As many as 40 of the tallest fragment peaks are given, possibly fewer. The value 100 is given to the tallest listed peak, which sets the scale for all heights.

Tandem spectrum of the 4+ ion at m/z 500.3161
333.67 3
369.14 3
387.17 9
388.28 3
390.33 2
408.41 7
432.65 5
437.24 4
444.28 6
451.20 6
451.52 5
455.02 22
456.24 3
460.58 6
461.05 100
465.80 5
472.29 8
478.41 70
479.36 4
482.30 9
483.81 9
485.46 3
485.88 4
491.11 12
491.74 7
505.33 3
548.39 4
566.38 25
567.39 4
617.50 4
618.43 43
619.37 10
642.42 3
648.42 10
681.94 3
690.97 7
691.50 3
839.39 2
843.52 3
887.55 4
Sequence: (tmtpro)-VTIPDGLK(tmtpro)DK(tmtpro) (confident, 99%)
Mods: a TMTpro tag on the N-terminus, a TMTpro tag on K8 and a TMTpro tag on K10 | Elemental formula: C72[13C]21H159N15[15N]6O25 | Calculated mass: 1997.2343 Da | Error: +0.5 ppm | Intensity explained: 47% | Cleavages seen: 5 of 9 | Protein: Putative secreted protein (KY5_5925c, A0A291QHM0) | Protein positions: 65-74 | Species: Streptomyces formicae
Annotation: 444.28 (b6++) | 461.05 (y7+++) | 505.33 (b2) | 548.39 (y2-H2O) | 566.38 (y2) | 567.39 (y2 13C) | 618.43 (b3) | 619.37 (b3 13C) | 642.42 (y6++) | 690.97 (y7++) | 887.55 (b6)

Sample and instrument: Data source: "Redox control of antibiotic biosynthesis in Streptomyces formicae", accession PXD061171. Taxonomy: Streptomyces formicae. Proteins were proteolysed with trypsin. Acquisition details: instrument Orbitrap Eclipse, fragmentation CID. Low-resolution MS/MS; allow 0.5 m/z on fragment masses.